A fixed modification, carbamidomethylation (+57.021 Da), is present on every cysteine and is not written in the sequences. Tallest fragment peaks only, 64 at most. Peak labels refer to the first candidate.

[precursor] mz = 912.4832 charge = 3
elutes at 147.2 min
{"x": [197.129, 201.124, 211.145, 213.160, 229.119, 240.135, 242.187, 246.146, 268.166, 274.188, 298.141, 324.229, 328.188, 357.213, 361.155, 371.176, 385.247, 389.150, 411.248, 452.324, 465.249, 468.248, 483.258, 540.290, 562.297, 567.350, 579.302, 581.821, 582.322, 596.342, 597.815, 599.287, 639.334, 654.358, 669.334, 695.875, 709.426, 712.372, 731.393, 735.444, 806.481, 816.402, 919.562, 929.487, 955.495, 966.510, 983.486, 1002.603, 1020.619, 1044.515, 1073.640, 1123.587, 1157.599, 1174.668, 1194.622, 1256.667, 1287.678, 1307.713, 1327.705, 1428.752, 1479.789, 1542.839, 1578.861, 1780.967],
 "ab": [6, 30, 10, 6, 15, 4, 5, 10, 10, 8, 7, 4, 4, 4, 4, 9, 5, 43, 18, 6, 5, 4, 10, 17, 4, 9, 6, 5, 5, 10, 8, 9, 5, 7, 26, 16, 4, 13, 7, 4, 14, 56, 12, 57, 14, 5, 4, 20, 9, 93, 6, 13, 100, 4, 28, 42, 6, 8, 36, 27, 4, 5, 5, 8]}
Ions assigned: {"274.188": "y(2)", "411.248": "y(3)", "540.290": "y(4)", "669.334": "y(5)", "816.402": "y(6)", "929.487": "y(7)", "465.249": "y(7)^2", "1044.515": "y(8)", "1157.599": "y(9)", "579.302": "y(9)^2", "1256.667": "y(10)", "1327.705": "y(11)", "1428.752": "y(12)", "1780.967": "y(16)", "229.119": "b(2)", "389.150": "b(3)", "599.287": "b(5)", "712.372": "b(6)", "955.495": "b(8)", "1123.587": "b(10)", "562.297": "b(10)^2", "1194.622": "b(11)", "597.815": "b(11)^2", "1307.713": "b(12)", "654.358": "b(12)^2", "1479.789": "b(14)", "1578.861": "b(15)", "695.875": "b(13)-H2O^2", "731.393": "b(14)-H2O^2", "201.124": "a(2)", "361.155": "a(3)", "211.145": "int PI", "213.160": "int VI", "240.135": "int PAA", "242.187": "int LK", "324.229": "int PIL", "328.188": "int VID", "357.213": "int LKD", "371.176": "int ICP", "385.247": "int LTAV", "452.324": "int PILK", "567.350": "int PILKD"}
Possible sequences: {"DICPILKDPAALTAVIDLFEEHVR": "confident"}
PTMs: only the fixed ones; Formula: C123H199N31O37S; Error: -3.1 ppm; Protein's organism: Dicentrarchus labrax; Residues the ladder does not order: D1-I2, P4-I5, K7-D8, P9-A10, V23-R24

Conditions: The sample derives from Dicentrarchus labrax. Recorded for this sample: material: liver; time: 85 days of feeding. Proteolysis was carried out with trypsin. Recorded on Q Exactive.